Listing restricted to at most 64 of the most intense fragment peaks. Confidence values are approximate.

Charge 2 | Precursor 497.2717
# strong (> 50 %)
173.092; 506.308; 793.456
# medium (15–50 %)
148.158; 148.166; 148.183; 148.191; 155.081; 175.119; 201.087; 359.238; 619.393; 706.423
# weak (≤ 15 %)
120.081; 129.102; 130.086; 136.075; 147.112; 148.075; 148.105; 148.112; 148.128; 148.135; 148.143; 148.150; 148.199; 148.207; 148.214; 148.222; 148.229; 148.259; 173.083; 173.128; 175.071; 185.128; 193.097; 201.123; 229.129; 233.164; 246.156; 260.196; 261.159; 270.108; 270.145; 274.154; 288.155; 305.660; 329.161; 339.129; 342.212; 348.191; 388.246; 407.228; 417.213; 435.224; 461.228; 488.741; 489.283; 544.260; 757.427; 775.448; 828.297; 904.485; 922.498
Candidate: AESSLFLAR, high, 99%
Molecular formula: C44H72N12O14 | Explained intensity: 68% | Backbone bonds with an ion: 8 of 8 | Order not shown by the fragments: none
Peak identities:
175.119  y1+
246.156  y2+
359.238  y3+
506.308  y4+
619.393  y5+
706.423  y6+
793.456  y7+
922.498  y8+
201.087  b2+
229.129  y2-NH3+
342.212  y3-NH3+
489.283  y4-NH3+
775.448  y7-H2O+
904.485  y8-H2O+
270.108  b3-H2O+
173.092  a2+
173.128  internal-SL-CO
175.071  internal-SS
185.128  internal-LA
201.123  internal-SL
233.164  internal-LF-CO
261.159  internal-LF
270.145  internal-SSL-H2O
288.155  internal-SSL
348.191  internal-SLF
435.224  internal-SSLF
120.081  Imm-F

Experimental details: Protease: trypsin. Analysis was carried out on Orbitrap Fusion.